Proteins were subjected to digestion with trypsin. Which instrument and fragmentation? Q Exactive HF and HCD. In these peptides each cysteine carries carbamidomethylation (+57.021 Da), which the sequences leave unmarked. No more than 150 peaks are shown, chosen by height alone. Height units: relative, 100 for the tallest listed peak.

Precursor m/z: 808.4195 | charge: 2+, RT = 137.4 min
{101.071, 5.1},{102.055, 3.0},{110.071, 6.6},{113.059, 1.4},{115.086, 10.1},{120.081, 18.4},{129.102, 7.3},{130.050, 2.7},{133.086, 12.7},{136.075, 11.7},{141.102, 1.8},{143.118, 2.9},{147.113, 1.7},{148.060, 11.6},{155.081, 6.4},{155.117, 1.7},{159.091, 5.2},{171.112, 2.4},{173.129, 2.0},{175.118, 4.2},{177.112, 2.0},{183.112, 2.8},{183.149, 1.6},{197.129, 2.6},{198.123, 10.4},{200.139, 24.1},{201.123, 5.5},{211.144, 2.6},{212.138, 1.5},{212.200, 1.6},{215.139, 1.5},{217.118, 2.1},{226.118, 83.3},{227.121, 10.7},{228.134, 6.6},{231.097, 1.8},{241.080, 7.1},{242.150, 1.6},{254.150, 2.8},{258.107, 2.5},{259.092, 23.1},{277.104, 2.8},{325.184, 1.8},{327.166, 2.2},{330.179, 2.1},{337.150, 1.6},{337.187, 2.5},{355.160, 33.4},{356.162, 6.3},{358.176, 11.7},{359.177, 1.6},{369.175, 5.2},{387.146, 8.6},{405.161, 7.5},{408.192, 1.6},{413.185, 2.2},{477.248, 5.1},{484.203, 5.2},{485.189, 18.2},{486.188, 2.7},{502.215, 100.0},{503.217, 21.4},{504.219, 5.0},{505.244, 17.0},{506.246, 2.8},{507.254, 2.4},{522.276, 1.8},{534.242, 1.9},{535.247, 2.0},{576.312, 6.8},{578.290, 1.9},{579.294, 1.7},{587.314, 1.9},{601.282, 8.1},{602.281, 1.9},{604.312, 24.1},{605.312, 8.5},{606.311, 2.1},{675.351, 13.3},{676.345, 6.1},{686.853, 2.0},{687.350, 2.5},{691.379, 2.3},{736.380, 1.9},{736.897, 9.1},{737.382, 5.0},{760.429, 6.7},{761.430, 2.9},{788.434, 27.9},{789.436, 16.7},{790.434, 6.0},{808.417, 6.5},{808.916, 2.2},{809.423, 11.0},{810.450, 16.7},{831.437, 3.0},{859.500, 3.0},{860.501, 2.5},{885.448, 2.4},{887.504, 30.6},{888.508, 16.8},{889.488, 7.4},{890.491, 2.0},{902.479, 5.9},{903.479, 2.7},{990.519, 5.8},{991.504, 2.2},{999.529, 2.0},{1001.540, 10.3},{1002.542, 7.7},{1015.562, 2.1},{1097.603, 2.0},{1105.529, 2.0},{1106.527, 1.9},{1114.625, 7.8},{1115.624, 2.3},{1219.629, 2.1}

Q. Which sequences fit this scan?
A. NIPPYFVALVPQEE
Confidence: 99%
Other possibilities: none

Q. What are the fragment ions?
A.
101.071	Q immonium
102.055	E immonium
120.081	F immonium
130.050	y1-H2O
136.075	Y immonium
148.060	y1
200.139	a2
228.134	b2
259.092	y2-H2O
277.104	y2
325.184	b3
337.150	PQE-H2O internal
355.160	PQE internal
356.162	PQE internal M+1
358.176	PPY internal
359.177	PPY internal M+1
387.146	y3-H2O
405.161	y3
408.192	PYF internal
484.203	y4-H2O
485.189	y4-NH3
486.188	y4-NH3 M+1
502.215	y4
503.217	y4 M+1
504.219	y4 M+2
505.244	PPYF internal
506.246	PPYF internal M+1
601.282	y5
602.281	y5 M+1
604.312	PPYFV internal
605.312	PPYFV internal M+1
606.311	PPYFV internal M+2
675.351	PPYFVA internal
691.379	PYFVAL internal
808.417	prec++
808.916	prec++ M+1
831.437	b7
885.448	b8-NH3
902.479	b8
903.479	b8 M+1
1015.562	b9
1097.603	b10-NH3
1114.625	b10
1115.624	b10 M+1

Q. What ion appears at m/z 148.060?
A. For m/z 148.060, the assignment is y1: the last residue (E), charge 1+.

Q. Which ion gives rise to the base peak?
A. m/z 502.215 = y4; the last 4 residues (PQEE), charge 1+.